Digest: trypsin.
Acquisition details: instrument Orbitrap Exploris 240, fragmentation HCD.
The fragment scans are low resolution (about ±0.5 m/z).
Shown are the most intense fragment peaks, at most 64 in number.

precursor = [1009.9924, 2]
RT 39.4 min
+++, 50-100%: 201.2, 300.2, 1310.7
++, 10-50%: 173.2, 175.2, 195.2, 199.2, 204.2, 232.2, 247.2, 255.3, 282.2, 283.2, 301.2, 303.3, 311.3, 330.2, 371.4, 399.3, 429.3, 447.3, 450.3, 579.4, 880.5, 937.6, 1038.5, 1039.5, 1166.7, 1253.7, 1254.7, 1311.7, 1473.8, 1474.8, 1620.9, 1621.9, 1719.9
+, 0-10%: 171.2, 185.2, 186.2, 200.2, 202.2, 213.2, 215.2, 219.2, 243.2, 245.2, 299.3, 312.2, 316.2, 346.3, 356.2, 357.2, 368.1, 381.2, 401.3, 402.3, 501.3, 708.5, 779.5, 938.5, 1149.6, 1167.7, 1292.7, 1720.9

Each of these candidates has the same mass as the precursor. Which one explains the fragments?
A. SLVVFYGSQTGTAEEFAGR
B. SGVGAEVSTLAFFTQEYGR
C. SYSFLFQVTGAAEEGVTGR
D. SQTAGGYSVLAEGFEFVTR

Which one? A, SLVVFYGSQTGTAEEFAGR.

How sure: 99%
Matched peaks:
mz,ion
173.2,a2
175.2,y1
201.2,b2
215.2,y2-NH3
232.2,y2
282.2,b3-H2O
283.2,b3-NH3
300.2,b3
303.3,y3
371.4,a4
381.2,b4-H2O
399.3,b4
450.3,y4
579.4,y5
708.5,y6
779.5,y7
880.5,y8
937.6,y9
938.5,y9 iso1
1038.5,y10
1039.5,y10 iso1
1149.6,y11-NH3
1166.7,y11
1167.7,y11 iso1
1253.7,y12
1254.7,y12 iso1
1292.7,y13-H2O
1310.7,y13
1473.8,y14
1474.8,y14 iso1
1620.9,y15
1621.9,y15 iso1
1719.9,y16
1720.9,y16 iso1